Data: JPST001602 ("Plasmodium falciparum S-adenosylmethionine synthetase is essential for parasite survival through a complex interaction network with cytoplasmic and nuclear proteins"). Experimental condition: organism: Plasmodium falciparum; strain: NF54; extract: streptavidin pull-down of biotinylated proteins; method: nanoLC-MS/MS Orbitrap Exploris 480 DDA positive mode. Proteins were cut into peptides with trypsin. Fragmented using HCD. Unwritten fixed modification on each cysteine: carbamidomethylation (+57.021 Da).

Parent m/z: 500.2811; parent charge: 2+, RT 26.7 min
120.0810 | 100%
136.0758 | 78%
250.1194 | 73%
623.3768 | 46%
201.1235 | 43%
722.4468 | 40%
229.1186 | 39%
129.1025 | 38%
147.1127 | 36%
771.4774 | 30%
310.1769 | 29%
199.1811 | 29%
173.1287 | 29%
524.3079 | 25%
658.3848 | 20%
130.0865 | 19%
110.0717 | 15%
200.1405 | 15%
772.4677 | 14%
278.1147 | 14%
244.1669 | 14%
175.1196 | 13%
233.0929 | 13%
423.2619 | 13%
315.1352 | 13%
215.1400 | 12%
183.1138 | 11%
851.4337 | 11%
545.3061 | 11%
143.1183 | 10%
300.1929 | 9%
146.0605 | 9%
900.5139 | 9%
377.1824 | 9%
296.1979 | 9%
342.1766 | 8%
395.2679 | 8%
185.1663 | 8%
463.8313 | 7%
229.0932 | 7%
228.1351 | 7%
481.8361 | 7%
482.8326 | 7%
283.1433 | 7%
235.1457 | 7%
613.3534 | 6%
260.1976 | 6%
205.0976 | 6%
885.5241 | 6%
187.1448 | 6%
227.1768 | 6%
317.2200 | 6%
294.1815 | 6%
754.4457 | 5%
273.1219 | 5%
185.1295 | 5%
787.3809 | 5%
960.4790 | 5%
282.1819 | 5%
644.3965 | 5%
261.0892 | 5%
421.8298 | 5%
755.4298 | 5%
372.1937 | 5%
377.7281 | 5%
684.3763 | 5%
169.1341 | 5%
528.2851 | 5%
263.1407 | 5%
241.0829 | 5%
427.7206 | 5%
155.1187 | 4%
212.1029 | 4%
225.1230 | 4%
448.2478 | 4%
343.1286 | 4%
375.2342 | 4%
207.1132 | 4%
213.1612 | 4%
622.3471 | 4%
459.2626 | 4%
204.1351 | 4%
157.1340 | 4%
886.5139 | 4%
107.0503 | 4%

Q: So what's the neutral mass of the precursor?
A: 998.548 Da, found by subtracting 1.00728 from the m/z and multiplying the difference by 2.

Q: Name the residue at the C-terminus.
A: Lysine (K)

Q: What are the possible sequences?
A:
- NYVVTLYK (almost certain)

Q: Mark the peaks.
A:
y1-H2O: 129.1025
y1-NH3: 130.0865
imm Y: 136.0758
y1: 147.1127
a2: 250.1194
b2-NH3: 261.0892
b2: 278.1147
internal VVT-H2O: 282.1819
internal VVT: 300.1929
y2: 310.1769
b3: 377.1824
y3: 423.2619
y4: 524.3079
y5: 623.3768
y6: 722.4468

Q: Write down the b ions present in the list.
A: b2 and b3.

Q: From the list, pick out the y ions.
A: y1, y2, y3, y4, y5 and y6.